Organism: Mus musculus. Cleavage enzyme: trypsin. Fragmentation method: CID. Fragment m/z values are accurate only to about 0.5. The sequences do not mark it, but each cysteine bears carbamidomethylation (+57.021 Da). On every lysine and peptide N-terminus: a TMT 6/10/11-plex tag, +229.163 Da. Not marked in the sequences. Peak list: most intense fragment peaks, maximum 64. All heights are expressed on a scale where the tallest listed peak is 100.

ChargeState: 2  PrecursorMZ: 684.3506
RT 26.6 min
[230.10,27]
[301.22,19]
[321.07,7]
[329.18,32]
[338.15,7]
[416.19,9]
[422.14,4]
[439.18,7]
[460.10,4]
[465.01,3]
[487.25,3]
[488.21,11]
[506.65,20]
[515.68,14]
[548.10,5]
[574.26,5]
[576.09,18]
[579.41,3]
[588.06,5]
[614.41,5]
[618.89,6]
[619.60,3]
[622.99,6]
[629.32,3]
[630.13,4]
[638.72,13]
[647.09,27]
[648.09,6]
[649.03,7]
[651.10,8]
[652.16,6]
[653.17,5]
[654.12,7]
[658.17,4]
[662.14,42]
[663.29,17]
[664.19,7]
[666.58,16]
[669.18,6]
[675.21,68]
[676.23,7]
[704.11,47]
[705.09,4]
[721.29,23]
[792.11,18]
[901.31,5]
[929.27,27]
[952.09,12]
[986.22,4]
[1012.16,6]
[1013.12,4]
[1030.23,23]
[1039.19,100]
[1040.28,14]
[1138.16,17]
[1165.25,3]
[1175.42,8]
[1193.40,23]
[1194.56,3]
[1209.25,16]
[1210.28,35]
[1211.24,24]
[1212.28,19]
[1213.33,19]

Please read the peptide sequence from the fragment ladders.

Precursor neutral mass is 1366.687 Da (m/z 684.3506, charge state 2+).

y series, read from the C-terminus, beginning at water plus a proton (19.018):
y2 338.15: +319.13 = possibly R + Y
y3 439.18: +101.03 = T
y ion 721.29: +282.11 = residues left unassigned
y ion 792.11: +70.82 = A
y ion 952.09: +159.98 = C(+57.02)
y ion 1039.19: +87.10 = S
MH+ - last y ion: 328.50 = V with the terminal +229.16

b series, reading in from the N-terminus, initial value a proton (1.007):
b1 329.18: +328.17 = V with the terminal +229.16
b2 416.19: +87.01 = S
b3 576.09: +159.90 = C(+57.02)
b4 647.09: +71.00 = A
b5 704.11: +57.02 = G
b7 929.27: +225.16 = possibly P + Q
b8 1030.23: +100.96 = T
b9 1193.40: +163.17 = Y
The last b ion falls 156.28 short of MH+ minus water, which corresponds to R

Putting the steps together: VSCAG<225.16>TYR. This is not a full sequence.

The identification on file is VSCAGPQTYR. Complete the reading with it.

PQ weighs 225.111, for the gap of 225.16.
The peptide's calculated mass is 1366.687 Da.

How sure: 99%
Ion assignments: 1039.19: y9, 675.21: precursor-H2O(2+), 704.11: b5, 329.18: b1, 647.09: b4, 929.27: b7, 721.29: y6, 1193.40: b9, 1030.23: b8, 301.22: a1, 792.11: y7, 576.09: b3, 1040.28: y9 isotope, 952.09: y8, 416.19: b2, 1175.42: b9-H2O, 338.15: y2, 321.07: y2-NH3, 439.18: y3, 648.09: b4 isotope, 1012.16: b8-H2O, 901.31: a7, 548.10: a3, 705.09: b5 isotope, 422.14: y3-NH3, 1013.12: b8-H2O isotope, 1194.56: b9 isotope, 629.32: b4-H2O